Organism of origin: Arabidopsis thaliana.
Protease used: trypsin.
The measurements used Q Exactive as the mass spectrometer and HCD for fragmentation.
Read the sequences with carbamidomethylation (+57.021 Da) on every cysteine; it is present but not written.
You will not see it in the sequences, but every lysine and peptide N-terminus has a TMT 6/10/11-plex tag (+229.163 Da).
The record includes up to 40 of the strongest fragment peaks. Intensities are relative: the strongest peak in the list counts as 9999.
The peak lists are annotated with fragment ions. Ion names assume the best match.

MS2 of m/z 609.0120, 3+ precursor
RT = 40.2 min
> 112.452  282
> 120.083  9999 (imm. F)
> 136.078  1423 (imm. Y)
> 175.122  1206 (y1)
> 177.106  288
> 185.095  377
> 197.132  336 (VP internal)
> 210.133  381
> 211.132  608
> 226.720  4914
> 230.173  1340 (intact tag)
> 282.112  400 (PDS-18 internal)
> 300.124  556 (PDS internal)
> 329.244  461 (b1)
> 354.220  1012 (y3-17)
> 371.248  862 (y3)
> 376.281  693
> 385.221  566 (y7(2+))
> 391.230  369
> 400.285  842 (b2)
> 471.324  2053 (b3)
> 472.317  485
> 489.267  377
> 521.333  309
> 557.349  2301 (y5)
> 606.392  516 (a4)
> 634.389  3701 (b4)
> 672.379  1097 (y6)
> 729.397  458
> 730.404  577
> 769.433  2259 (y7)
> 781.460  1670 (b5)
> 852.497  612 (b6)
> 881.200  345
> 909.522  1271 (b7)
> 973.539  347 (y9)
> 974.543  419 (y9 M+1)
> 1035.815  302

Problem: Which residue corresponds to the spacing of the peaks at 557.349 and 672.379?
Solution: A difference of 115.030 is observed; it matches aspartate (D), residue mass 115.027.

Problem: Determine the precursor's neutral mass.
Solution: With 1.00728 as the proton mass, (m/z − 1.00728) × 3 = 1824.014 Da.

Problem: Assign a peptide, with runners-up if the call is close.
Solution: {"VAAYFAGFPDSVPVR": "confident"}

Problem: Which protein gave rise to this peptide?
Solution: 3-ketoacyl-CoA thiolase 5, peroxisomal (KAT5, Q570C8), residues 117 to 131; the same sequence is also encoded elsewhere (other genes: 3).

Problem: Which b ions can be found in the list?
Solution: b1, b2, b3, b4, b5, b6 and b7.